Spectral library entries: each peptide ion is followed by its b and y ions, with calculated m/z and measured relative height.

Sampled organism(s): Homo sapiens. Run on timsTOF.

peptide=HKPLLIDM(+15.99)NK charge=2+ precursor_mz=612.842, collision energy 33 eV
266.161=40[b2] 408.191=43[y3]
476.298=70[b4] 523.218=80[y4]
589.382=92[b5] 636.302=55[y5]
749.386=91[y6] 862.470=100[y7]
959.523=57[y8] 1087.618=27[y9]

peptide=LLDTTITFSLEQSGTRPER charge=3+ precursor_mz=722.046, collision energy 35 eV
342.202=65[b3] 401.214=19[y3]
443.250=39[b4] 544.298=32[b5]
586.805=53[y10^2+] 630.321=24[y11^2+]
657.382=51[b6] 703.855=46[y12^2+]
754.379=36[y13^2+] 758.429=34[b7]
810.921=100[y14^2+] 861.444=61[y15^2+]
911.968=48[y16^2+] 969.482=62[y17^2+]
1026.024=37[y18^2+]

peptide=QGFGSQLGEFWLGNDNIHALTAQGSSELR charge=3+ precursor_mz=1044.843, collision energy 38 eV
288.203=77[y2] 333.156=65[b3]
417.246=54[y3] 477.209=45[b5]
504.278=14[y4] 605.268=43[b6]
635.331=93[y12^2+] 718.352=35[b7]
775.373=34[b8] 776.390=27[y7]
806.408=70[y15^2+] 847.427=19[y8]
863.429=86[y16^2+] 891.940=61[y17^2+]
904.416=28[b9] 948.474=55[y9]
948.482=39[y18^2+] 1036.485=23[b19^2+]
1041.522=49[y19^2+] 1051.484=52[b10]
1061.559=67[y10] 1093.027=100[b20^2+]
1115.056=41[y20^2+] 1132.596=36[y11]
1143.551=37[b21^2+] 1208.088=51[y22^2+]
1243.098=34[b23^2+] 1264.630=72[y23^2+]
1269.655=30[y12] 1315.125=50[b25^2+]
1328.659=30[y24^2+]

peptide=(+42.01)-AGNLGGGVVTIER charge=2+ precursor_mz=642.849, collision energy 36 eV
285.119=80[b3] 398.203=62[b4]
455.225=56[b5] 512.246=29[b6]
518.293=54[y4] 569.268=32[b7]
617.362=100[y5] 716.430=28[y6]
773.452=39[y7] 830.473=45[y8]
887.495=47[y9] 1000.579=36[y10]
1114.621=21[y11] 1171.643=50[y12]

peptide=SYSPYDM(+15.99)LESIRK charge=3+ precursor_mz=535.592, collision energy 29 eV
251.103=66[b2] 338.135=27[b3]
446.750=99[y7^2+] 503.330=61[y4]
504.263=71[y8^2+] 585.795=93[y9^2+]
632.373=49[y5] 634.321=81[y10^2+]
677.837=100[y11^2+] 745.457=38[y6]
860.313=62[b7] 892.492=82[y7]
1007.519=30[y8] 1170.582=75[y9]

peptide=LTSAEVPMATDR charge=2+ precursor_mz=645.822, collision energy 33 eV
215.139=29[b2] 391.194=20[y3]
502.251=35[b5] 593.271=10[y5]
601.319=38[b6] 690.324=100[y6]
789.392=37[y7] 918.435=44[y8]
989.472=47[y9] 1076.504=16[y10]
1116.524=6[b11] 1177.552=10[y11]

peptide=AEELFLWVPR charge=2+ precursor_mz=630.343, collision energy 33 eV
201.087=36[b2] 272.172=29[y2]
330.130=73[b3] 371.240=28[y3]
443.214=58[b4] 557.319=55[y4]
590.282=25[b5] 670.404=100[y5]
703.366=24[b6] 817.472=54[y6]
889.445=14[b7] 930.556=29[y7]
988.514=29[b8] 1059.599=37[y8]

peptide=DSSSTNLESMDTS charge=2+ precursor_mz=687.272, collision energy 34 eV
290.098=28[b3] 322.124=30[y3]
453.165=25[y4] 478.178=40[b5]
540.197=29[y5] 592.221=21[b6]
669.240=27[y6] 705.305=100[b7]
782.324=29[y7] 834.348=27[b8]
896.367=22[y8] 921.380=13[b9]
1052.420=17[b10] 1167.447=43[b11]
1268.495=16[b12]

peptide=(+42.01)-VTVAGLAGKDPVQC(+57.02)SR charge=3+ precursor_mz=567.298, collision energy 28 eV
422.182=48[y3] 523.756=58[y9^2+]
550.240=30[y4] 559.275=65[y10^2+]
615.817=55[y11^2+] 644.327=100[y12^2+]
649.309=37[y5] 679.846=55[y13^2+]
729.380=66[y14^2+] 746.361=42[y6]
779.904=39[y15^2+] 861.388=25[y7]
1046.505=28[y9] 1230.626=13[y11]
1358.685=28[y13]